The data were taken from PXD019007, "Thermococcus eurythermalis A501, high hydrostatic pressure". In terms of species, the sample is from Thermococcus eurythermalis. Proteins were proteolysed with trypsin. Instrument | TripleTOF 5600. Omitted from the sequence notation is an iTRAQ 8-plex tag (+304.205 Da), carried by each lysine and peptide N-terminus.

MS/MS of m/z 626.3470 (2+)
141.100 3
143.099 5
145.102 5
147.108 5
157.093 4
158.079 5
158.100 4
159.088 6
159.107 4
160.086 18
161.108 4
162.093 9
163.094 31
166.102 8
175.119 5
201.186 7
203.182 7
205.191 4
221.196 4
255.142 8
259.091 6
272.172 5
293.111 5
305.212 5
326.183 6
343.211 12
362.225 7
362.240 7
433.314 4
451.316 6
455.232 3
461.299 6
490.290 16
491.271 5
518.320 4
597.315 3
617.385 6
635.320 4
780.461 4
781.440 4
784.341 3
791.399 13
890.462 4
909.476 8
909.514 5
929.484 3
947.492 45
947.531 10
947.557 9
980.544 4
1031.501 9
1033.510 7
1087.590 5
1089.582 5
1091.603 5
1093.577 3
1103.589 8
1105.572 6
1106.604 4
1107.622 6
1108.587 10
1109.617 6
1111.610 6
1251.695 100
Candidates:
* GVGVYEAPR, probability 0.99
PTMs: only the fixed ones; Elemental formula: C49[13C]7H90N15[15N]O16; Cleavages seen: 8 of 8; Protein's organism: Thermococcus eurythermalis; Neutral mass: 1250.679 Da; Stretches of unproven order: none
Marked peaks: 175.119: y(1), 255.142: y(2)-NH3, 272.172: y(2), 305.212: tag ion, 326.183: y(3)-NH3, 343.211: y(3), 362.240: b(1), 433.314: a(2), 455.232: y(4)-NH3, 461.299: b(2), 518.320: b(3), 617.385: b(4), 635.320: y(5), 780.461: b(5), 791.399: y(7), 890.462: y(8), 909.514: b(6), 980.544: b(7), 1251.695: precursor